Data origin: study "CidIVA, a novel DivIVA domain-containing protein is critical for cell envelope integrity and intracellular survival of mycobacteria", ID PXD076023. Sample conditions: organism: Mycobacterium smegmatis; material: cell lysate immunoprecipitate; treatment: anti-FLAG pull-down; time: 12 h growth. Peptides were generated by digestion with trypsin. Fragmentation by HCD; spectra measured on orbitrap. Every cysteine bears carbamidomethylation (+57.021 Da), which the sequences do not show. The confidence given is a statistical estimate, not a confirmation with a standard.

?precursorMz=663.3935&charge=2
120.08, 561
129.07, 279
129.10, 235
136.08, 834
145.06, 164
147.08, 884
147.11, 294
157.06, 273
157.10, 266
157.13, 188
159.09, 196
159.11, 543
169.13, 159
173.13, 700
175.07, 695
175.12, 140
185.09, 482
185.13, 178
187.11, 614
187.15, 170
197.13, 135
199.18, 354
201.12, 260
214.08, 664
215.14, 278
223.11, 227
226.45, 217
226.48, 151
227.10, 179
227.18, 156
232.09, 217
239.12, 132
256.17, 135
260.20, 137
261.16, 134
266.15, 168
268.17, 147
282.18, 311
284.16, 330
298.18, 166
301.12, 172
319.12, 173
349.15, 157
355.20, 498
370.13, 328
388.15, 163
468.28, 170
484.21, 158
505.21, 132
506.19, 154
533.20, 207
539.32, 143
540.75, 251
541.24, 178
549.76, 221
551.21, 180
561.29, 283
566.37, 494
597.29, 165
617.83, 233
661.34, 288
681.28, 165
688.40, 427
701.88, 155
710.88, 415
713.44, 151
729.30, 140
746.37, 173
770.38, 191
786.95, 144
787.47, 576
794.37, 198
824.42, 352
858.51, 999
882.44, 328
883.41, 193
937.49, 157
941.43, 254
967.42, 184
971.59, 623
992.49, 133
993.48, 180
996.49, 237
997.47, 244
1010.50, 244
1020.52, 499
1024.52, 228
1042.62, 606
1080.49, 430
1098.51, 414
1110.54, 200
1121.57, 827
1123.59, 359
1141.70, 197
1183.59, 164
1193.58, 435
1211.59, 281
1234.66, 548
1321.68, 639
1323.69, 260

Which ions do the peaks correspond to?
| m/z | ion |
|---|---|
| 157.10 | a2 |
| 175.12 | y1 |
| 185.09 | b2 |
| 256.17 | a3 |
| 266.15 | b3-H2O |
| 284.16 | b3 |
| 355.20 | b4 |
| 468.28 | b5 |
| 539.32 | b6 |
| 688.40 | y6 |
| 787.47 | y7 |
| 858.51 | y8 |
| 971.59 | y9 |
| 1042.62 | y10 |
| 1141.70 | y11 |

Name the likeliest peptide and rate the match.
SPVALAVTLEAVR
Certainty: 0.99

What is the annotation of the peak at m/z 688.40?
m/z 688.40 is y6: the last 6 residues (TLEAVR), charge 1+.

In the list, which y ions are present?
y1, y6, y7, y8, y9, y10 and y11.